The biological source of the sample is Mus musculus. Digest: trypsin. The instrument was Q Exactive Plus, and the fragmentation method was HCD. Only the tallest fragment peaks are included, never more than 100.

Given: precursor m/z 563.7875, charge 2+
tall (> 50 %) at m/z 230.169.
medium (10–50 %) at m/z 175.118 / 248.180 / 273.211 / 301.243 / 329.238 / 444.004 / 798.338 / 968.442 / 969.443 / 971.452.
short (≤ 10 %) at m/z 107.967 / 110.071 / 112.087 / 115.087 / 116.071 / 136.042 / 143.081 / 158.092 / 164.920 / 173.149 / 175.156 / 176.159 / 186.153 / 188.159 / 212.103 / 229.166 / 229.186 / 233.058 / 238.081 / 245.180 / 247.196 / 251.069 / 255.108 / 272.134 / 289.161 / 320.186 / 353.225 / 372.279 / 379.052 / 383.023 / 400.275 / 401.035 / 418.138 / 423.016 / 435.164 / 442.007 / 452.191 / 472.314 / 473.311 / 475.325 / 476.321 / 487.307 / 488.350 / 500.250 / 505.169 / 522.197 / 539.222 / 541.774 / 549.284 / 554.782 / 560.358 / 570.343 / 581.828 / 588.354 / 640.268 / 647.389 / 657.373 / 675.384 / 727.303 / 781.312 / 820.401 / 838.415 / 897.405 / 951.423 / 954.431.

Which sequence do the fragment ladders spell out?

The neutral mass is 1125.560 Da for the 2+ precursor at m/z 563.7875.

y ions, from the C-terminus, starting at water plus a proton (19.018):
y1 175.118: +156.100 = R
y2 289.161: +114.043 = N
y3 452.191: +163.030 = M(+31.99)
y4 539.222: +87.031 = S
y5 640.268: +101.046 = T
y6 727.303: +87.035 = S
y7 798.338: +71.035 = A
Last y ion to MH+: 328.23 = V with the terminal +229.16

From the N-terminus, the b series, with one proton (1.007) as its origin:
b1 329.238: +328.231 = V with the terminal +229.16
b2 400.275: +71.037 = A
b3 487.307: +87.032 = S
b4 588.354: +101.047 = T
b5 675.384: +87.030 = S
b6 838.415: +163.031 = M(+31.99)
What is left from the last b ion to MH+ less water: 270.14 = possibly N + R

With a calculated mass of 1125.565 Da, [+229.1629]-VASTSM[+31.9898]NR is the matched peptide.

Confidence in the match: 90%
Assigned peaks:
| m/z | ion |
|---|---|
| 112.09 | immonium R-NH3 |
| 158.09 | y1-NH3 |
| 175.12 | y1 |
| 230.17 | tag ion |
| 272.13 | y2-NH3 |
| 289.16 | y2 |
| 301.24 | a1 |
| 329.24 | b1 |
| 372.28 | a2 |
| 400.28 | b2 |
| 435.16 | y3-NH3 |
| 452.19 | y3 |
| 487.31 | b3 |
| 522.20 | y4-NH3 |
| 539.22 | y4 |
| 554.78 | p-H2O 2+ |
| 560.36 | a4 |
| 570.34 | b4-H2O |
| 588.35 | b4 |
| 640.27 | y5 |
| 647.39 | a5 |
| 657.37 | b5-H2O |
| 675.38 | b5 |
| 727.30 | y6 |
| 781.31 | y7-NH3 |
| 798.34 | y7 |
| 820.40 | b6-H2O |
| 838.42 | b6 |